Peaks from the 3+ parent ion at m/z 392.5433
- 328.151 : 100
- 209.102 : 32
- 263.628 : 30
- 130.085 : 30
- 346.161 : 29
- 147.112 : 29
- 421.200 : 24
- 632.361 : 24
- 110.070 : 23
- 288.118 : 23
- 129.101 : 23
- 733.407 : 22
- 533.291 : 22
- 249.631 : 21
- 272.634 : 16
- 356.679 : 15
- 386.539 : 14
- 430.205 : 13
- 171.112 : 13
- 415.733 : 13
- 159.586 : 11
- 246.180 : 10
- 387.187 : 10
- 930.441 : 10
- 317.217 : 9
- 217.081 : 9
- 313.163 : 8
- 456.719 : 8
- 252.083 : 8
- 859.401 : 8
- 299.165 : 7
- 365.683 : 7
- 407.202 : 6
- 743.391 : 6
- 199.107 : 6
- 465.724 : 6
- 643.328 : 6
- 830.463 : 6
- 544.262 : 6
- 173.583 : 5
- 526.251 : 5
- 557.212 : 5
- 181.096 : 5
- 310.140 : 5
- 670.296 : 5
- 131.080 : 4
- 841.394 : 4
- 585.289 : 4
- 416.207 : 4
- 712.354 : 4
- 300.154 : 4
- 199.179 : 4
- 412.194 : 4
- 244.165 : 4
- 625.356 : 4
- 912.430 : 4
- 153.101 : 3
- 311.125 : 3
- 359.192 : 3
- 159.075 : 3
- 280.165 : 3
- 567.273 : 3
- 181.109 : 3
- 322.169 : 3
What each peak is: 147.11 -> y(1) +K; 246.18 -> y(2) +V; 317.22 -> y(3) +A; 533.29 -> y(5) +SE; 632.36 -> y(6) +V; 733.41 -> y(7) +T; 830.46 -> y(8) +P; 415.73 -> y(8)++; 209.10 -> b(2) +HA; 346.16 -> b(3) +H; 173.58 -> b(3)++; 544.26 -> b(5) +PT; 272.63 -> b(5)++; 643.33 -> b(6) +V; 322.17 -> b(6)++; 365.68 -> b(7)++ +S; 859.40 -> b(8) +E; 430.21 -> b(8)++; 930.44 -> b(9) +A; 465.72 -> b(9)++; 129.10 -> y(1)-H2O; 130.09 -> y(1)-NH3; 328.15 -> b(3)-H2O; 526.25 -> b(5)-H2O; 263.63 -> b(5)-H2O++; 313.16 -> b(6)-H2O++; 712.35 -> b(7)-H2O; 356.68 -> b(7)-H2O++; 841.39 -> b(8)-H2O; 421.20 -> b(8)-H2O++; 912.43 -> b(9)-H2O; 456.72 -> b(9)-H2O++; 181.11 -> a(2); 386.54 -> p-H2O+++; 171.11 -> AV internal; 181.10 -> PT-H2O internal; 199.11 -> PT internal; 217.08 -> SE internal; 288.12 -> SEA internal; 300.15 -> EAV internal; 387.19 -> VSEA internal; 407.20 -> AHPT internal; 585.29 -> PTVSEA internal; 110.07 -> imm. H
Possible identities: {"HAHPTVSEAVK": "99%"}
Modified residues: none; Theoretical neutral mass: 1174.6095 Da; Precursor error: -1.2 ppm; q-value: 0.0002

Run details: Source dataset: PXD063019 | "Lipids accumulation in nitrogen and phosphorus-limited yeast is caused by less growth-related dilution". Organisms in this study: Yarrowia lipolytica and Rhodotorula toruloides. Sample conditions: strain: IFO0880; material: cells; method: label-free data-dependent acquisition, Orbitrap Fusion Lumos. Protease used: trypsin. The fragmentation method was HCD.